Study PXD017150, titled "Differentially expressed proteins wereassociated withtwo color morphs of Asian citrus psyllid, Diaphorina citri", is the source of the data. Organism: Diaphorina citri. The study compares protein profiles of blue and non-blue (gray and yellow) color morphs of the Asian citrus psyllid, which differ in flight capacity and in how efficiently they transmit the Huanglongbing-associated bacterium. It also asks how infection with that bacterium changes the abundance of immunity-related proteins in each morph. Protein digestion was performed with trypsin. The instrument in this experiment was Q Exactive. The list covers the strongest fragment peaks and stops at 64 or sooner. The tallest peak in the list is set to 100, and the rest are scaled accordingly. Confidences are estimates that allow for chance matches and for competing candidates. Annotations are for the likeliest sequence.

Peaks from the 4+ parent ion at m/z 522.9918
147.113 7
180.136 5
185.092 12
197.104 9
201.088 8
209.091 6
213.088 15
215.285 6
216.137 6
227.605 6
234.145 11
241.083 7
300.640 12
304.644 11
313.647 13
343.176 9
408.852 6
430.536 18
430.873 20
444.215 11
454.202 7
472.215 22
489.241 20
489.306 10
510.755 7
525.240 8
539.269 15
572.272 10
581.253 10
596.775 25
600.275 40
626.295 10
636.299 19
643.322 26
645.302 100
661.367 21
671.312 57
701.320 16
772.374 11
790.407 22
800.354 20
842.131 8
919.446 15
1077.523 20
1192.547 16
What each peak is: 147.113 = y1+ | 185.092 = internal-PD-CO | 197.104 = b2-NH3+ | 201.088 = internal-AE | 213.088 = internal-PD | 216.137 = y2-H2O+ | 227.605 = b4-H2O++ | 234.145 = y2+ | 300.640 = b5++ | 343.176 = b3+ | 430.536 = y12+++ | 430.873 = y12+++ isotope | 454.202 = b4-H2O+ | 472.215 = b4+ | 510.755 = y9++ | 539.269 = y10++ | 596.775 = y11++ | 600.275 = b5+ | 636.299 = y12-H2O++ | 645.302 = y12++ | 661.367 = y6+ | 671.312 = b6+ | 790.407 = y7+ | 800.354 = b7+ | 919.446 = y8+ | 1077.523 = y10+ | 1192.547 = y11+
Proposed sequence: GREEQAEPDGTEEGDRVSK
Estimated confidence: 0.99
Close rivals: none
Chemical formula: C82H133N27O37 | Intensity explained: 74%